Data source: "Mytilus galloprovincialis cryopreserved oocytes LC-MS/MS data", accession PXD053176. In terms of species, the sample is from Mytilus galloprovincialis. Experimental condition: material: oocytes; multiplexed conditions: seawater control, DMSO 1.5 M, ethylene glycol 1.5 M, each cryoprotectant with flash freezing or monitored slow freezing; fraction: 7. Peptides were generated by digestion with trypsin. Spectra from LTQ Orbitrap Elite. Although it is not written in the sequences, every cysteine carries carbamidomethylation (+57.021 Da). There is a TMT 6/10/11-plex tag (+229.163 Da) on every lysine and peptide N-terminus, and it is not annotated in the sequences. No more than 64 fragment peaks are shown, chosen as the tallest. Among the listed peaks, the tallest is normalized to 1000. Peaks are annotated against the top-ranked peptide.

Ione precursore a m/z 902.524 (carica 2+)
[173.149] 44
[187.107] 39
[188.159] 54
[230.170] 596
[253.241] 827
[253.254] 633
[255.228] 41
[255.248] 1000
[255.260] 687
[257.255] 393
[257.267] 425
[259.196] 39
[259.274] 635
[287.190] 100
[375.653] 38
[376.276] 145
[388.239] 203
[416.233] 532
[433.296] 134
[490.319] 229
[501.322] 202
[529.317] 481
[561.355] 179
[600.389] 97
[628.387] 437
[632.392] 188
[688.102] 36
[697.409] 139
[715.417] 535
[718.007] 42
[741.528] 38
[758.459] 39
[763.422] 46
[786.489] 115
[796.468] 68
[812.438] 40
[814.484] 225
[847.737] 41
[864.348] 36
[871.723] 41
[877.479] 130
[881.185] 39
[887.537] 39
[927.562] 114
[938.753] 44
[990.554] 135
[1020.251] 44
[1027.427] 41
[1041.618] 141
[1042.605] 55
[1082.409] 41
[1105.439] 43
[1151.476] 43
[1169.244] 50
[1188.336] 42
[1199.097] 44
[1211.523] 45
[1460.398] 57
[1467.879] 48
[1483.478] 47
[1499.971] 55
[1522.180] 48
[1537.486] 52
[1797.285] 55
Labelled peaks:
| m/z | ion |
|---|---|
| 230.170 | intact tag |
| 259.196 | a1 |
| 287.190 | b1 |
| 376.276 | y1 |
| 388.239 | a2 |
| 416.233 | b2 |
| 433.296 | y2 |
| 490.319 | y3 |
| 501.322 | a3 |
| 529.317 | b3 |
| 561.355 | y4 |
| 600.389 | a4 |
| 628.387 | b4 |
| 632.392 | y5 |
| 697.409 | b5-H2O |
| 715.417 | b5 |
| 763.422 | y6 |
| 786.489 | a6 |
| 796.468 | b6-H2O |
| 814.484 | b6 |
| 877.479 | y7 |
| 927.562 | b7 |
| 990.554 | y8 |
| 1041.618 | b8 |
Best match: GELVSVLNMAAGGK (99%)
Monoisotopic mass: 1803.0330 Da
Explained intensity: 46%
Precursor neutral mass: 1803.033 Da
Stretches of unproven order: none